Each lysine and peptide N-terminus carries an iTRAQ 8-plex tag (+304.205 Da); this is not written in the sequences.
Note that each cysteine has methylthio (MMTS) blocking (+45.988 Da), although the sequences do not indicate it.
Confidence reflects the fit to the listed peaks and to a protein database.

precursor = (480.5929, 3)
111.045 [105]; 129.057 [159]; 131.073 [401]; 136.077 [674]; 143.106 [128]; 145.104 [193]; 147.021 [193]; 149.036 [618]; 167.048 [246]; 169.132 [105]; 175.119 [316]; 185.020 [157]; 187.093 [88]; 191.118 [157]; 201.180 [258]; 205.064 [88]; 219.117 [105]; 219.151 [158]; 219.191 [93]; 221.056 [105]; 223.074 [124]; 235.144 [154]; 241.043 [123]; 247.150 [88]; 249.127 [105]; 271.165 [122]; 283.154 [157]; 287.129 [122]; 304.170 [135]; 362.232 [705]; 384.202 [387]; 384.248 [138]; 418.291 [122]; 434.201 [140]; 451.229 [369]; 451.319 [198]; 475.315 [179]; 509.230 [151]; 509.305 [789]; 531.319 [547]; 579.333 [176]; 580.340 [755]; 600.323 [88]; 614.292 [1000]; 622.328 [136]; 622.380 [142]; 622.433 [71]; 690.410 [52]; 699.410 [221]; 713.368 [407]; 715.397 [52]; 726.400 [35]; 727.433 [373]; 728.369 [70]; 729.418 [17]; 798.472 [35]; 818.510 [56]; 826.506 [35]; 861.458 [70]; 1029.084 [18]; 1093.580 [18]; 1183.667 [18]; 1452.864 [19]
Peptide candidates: {"GFAFVYFER": 0.99}
Error: +1.2 ppm | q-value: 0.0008 | From protein: Transformer-2 protein homolog alpha (TRA2A, Q13595) | Residues: 161-169 | Taxon: Homo sapiens | Precursor neutral mass: 1438.757 Da | Order not shown by the fragments: F7-E8
Annotation:
  136.077 Imm-Y
  175.119 y1
  362.232 b1
  434.201 y3-NH3
  451.229 y3
  509.305 b2
  580.340 b3
  614.292 y4
  713.368 y5

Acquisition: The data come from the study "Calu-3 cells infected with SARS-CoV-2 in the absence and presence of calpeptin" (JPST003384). Taxonomy: Homo sapiens. The study examines how the proteome of the human lung adenocarcinoma cell line Calu-3 changes on SARS-CoV-2 infection. Infection was done with and without calpeptin, a cysteine protease inhibitor that acts on the viral protease Mpro and on host cathepsin L and calpain. Each sample was fractionated, apparently by cation exchange, and the fractions were analysed by LC-MS/MS. The sample: strain: Calu-3; material: cells. Digest: trypsin. Instrument of acquisition: TripleTOF 5600.